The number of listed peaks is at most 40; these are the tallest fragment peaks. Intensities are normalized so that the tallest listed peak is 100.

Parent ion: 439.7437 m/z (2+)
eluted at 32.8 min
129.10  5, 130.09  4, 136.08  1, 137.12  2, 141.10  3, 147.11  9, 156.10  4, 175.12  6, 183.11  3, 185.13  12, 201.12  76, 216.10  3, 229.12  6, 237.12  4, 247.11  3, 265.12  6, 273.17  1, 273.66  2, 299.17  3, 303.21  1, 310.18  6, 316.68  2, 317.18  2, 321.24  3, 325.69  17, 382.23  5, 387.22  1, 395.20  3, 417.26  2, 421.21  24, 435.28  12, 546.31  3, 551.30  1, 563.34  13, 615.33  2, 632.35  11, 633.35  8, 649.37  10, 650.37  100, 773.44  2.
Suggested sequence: DISQNK(+8.01)R(+10.01)
Confidence: 0.99
Mods: a heavy SILAC label on K6 and a heavy SILAC label on R7 | Explained intensity: 69% | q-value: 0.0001 | Precursor neutral mass: 877.473 Da
Annotation:
650.37 → y5
201.12 → a2
325.69 → y5++
563.34 → y4
185.13 → y1
435.28 → y3
633.35 → y5-NH3
229.12 → b2
382.23 → y6++
216.10 → int(SQ)
321.24 → y2
546.31 → y4-NH3
273.66 → y4-NH3++
317.18 → y5-NH3++
316.68 → y5-H2O++

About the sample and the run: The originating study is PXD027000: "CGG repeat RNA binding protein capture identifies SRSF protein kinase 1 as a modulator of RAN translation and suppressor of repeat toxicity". The sample is from Homo sapiens. Triplex SILAC HEK293T, PP7-tagged RNA baits captured with PCP-3xFLAG on M2 FLAG beads; on-bead DTT reduction and trypsin digestion; 50 cm PepMap C18 nano-LC, 180 min gradient; Orbitrap Fusion. Experimental condition: strain: HEK293T; material: cells; extract: FLAG pull-down of PP7-tagged RNA. Protease used: trypsin. MS2 spectra: HCD, acquired on Orbitrap Fusion.